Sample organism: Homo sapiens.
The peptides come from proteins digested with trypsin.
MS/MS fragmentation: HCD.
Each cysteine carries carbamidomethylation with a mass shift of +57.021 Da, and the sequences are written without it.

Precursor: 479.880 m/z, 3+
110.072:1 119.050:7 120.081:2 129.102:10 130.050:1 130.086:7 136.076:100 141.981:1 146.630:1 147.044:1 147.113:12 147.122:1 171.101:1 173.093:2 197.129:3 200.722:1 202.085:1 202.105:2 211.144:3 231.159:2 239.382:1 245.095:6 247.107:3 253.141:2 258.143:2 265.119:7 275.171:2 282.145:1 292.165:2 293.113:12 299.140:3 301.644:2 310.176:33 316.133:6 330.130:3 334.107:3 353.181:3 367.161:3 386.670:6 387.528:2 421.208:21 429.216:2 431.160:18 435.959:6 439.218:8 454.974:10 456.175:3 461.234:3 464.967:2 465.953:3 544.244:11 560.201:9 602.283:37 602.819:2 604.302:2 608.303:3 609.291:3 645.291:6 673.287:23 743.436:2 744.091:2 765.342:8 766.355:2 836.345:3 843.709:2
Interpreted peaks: y1 147.113; y2 310.176; y3 439.218; y4 602.283; y4^2+ 301.644; y5 765.342; b2 211.144; b4 429.216; b5 544.244; b6 673.287; b7 836.345; y1-18 129.102; y1-17 130.086; y2-18 292.165; y3-18 421.208; b6-64 609.291; a6 645.291; internal PM[Oxidation] 245.095; internal EY-28 265.119; internal EY 293.113; internal PM[Oxidation]A 316.133; internal M[Oxidation]AD 334.107; internal PM[Oxidation]AD 431.160; internal EYY 456.175; internal PM[Oxidation]ADE 560.201; imm. Y 136.076
Top candidate: IPM[Oxidation]ADEYYEYK
Confidence: very strong
Molecular formula: C66H92N12O22S
Monoisotopic mass: 1436.6170 Da
Matched intensity: 78%
Bond coverage: 8 of 10
Protein match: Protein FAM13C (FAM13C, Q8NE31)
Protein positions: 553-563
Species: Homo sapiens
Precursor neutral mass: 1436.618 Da